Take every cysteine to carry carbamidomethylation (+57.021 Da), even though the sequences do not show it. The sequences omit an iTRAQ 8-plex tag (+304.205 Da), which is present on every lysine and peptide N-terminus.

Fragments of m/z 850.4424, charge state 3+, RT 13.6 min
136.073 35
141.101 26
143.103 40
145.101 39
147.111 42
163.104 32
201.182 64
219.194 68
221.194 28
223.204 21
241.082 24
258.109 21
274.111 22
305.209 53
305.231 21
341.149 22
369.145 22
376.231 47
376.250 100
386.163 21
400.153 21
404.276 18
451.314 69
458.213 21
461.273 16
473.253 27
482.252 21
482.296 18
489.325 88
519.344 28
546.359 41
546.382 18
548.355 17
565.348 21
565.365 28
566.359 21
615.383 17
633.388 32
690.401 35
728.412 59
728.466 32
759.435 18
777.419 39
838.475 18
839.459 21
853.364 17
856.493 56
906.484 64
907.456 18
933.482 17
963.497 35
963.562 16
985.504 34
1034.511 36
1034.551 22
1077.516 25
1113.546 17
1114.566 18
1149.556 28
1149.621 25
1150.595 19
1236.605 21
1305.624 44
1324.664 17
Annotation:
mz,ion
451.314,y1
565.365,y2
728.412,y3
856.493,y4
376.250,b1
489.325,b2
546.359,b3
633.388,b4
690.401,b5
906.484,b7
963.497,b8
1034.551,b9
1149.556,b10
1236.605,b11
838.475,y4-H2O
839.459,y4-NH3
615.383,b4-H2O
759.435,b6-H2O
1305.624,b12-H2O
258.109,internal-QE
136.073,immonium Y
Best candidate: AIGSGSEGADSSLQEQYNK
Match confidence: 99%
Modifications: only the fixed ones
Calculated mass: 2548.2866 Da
Precursor mass error: +7.3 ppm
Cleavages seen: 14 of 18
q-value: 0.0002
Precursor neutral mass: 2548.305 Da
Order not shown by the fragments: S6-E7, S12-E15

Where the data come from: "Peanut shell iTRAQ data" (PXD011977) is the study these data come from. Species sampled: Arachis hypogaea. Conditions of this sample: run type: fraction series; material: shell; extract: high-pH reversed-phase peptide fraction; itraq channels: mixed treatment conditions. Proteins were cut into peptides with trypsin. MS used: TripleTOF 5600.